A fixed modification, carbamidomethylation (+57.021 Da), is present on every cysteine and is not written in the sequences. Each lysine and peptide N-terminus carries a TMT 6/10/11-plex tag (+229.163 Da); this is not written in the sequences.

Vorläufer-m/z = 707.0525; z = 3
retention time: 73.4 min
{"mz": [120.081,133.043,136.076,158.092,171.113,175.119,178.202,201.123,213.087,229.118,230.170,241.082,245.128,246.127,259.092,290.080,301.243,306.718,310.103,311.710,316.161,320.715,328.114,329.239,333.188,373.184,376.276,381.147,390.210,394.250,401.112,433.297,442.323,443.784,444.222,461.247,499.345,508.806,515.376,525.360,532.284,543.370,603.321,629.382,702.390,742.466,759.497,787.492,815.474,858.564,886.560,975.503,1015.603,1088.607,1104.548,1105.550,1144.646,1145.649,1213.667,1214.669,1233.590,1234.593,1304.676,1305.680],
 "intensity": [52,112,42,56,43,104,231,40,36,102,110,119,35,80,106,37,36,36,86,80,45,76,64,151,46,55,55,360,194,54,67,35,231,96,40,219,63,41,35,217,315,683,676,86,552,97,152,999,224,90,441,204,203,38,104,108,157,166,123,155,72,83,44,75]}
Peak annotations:
175.119 → y_1 +R
333.188 → y_3 +GT
390.210 → y_4 +G
461.247 → y_5 +A
532.284 → y_6 +A
603.321 → y_7 +A
702.390 → y_8 +V
815.474 → y_9 +L
975.503 → y_10 +C
1104.548 → y_11 +E
1233.590 → y_12 +E
329.239 → b_1 +V
442.323 → b_2 +L
543.370 → b_3 +T
787.492 → b_5 +PF
886.560 → b_6 +V
1015.603 → b_7 +E
1144.646 → b_8 +E
1304.676 → b_9 +C
158.092 → y_1-NH3
316.161 → y_3-NH3
373.184 → y_4-NH3
444.222 → y_5-NH3
525.360 → b_3-H2O
301.243 → a_1
515.376 → a_3
759.497 → a_5
858.564 → a_6
171.113 → internal VA
201.123 → internal VE-CO
229.118 → internal VE
241.082 → internal EE-H2O
245.128 → internal PF
259.092 → internal EE
290.080 → internal EC
120.081 → imm F
133.043 → imm C(cam)
230.170 → tag ion
1105.550 → y_11+i
1145.649 → b_8+i
1234.593 → y_12+i
Call: VLTPFVEECLVAAAGGTR
Est. probability: 99%
Modifications: only the fixed ones | Bonds covered: 15 of 17 | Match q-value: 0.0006 | Protein: Electrogenic aspartate/glutamate antiporter SLC25A13, mitochondrial (Slc25a13, Q9QXX4) | Position in protein: 194-211 | Observed mass: 2118.136 Da | Peptide ends: one end was not made by the enzyme

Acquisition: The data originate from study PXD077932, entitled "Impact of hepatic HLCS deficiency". Origin (species): Mus musculus. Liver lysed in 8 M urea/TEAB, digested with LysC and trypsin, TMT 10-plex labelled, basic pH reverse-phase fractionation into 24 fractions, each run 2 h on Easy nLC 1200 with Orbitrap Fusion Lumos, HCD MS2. Sample conditions: run type: fraction series; material: liver; genotype: Hlcs floxed; time: 24 h fasted; tmt mix: eGFP-injected control and iCre-injected Hlcs liver knockout; fraction: 10. Digestion enzyme: trypsin. Instrument and fragmentation method: Orbitrap Fusion Lumos, HCD.